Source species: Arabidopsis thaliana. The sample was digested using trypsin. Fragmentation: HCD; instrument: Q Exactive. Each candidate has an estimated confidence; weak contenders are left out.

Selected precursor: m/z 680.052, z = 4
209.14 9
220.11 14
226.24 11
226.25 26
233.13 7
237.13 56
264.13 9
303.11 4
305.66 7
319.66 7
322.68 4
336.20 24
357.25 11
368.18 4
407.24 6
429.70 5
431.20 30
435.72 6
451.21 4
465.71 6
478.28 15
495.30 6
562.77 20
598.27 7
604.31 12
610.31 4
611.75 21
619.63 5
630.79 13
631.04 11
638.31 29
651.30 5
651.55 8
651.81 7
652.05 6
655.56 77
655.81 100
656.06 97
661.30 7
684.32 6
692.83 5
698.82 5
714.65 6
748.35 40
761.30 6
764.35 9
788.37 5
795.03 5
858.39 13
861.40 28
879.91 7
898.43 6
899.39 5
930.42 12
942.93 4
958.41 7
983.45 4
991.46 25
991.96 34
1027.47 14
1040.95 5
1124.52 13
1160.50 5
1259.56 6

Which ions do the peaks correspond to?
y3 357.25
y5 604.31
y6 764.35
y7 861.40
y7++ 431.20
y10++ 611.75
b2 237.13
b3 336.20
b4 407.24
b5 478.28
b6 638.31
b6++ 319.66
b7++ 368.18
b8 898.43
b12++ 684.32
b13++ 748.35
y8-H3PO4 930.42
y8-H3PO4++ 465.71
y10-H3PO4 1124.52
y10-H3PO4++ 562.77
y16-H3PO4++ 942.93
y17-H3PO4++ 991.46
b14-NH3++ 788.37
b16-H3PO4++ 879.91
a2 209.14
a6 610.31
precursor-H3PO4++++ 655.56
internal AAC[Carbamidomethyl] 303.11
internal GHQQ 451.21
precursor-H3PO4++++ iso1 655.81
precursor-H3PO4++++ iso2 656.06
y17-H3PO4++ iso1 991.96

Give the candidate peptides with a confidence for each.
VHVAAC[Carbamidomethyl]PYFGHQQPPS[Phospho]PC[Carbamidomethyl]SC[Carbamidomethyl]PLK
How sure: 0.99

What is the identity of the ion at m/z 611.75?
The signal at m/z 611.75 is annotated y10++: the last 10 residues (PPSPCSCPLK), charge 2+.

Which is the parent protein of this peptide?
Protein LIGHT-DEPENDENT SHORT HYPOCOTYLS 6 (LSH6, Q9LMK2), residues 79 to 101; it is shared, with other genes numbering 1.

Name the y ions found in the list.
y3, y5, y6, y7 and y10.

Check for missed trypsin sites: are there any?
No missed cleavages.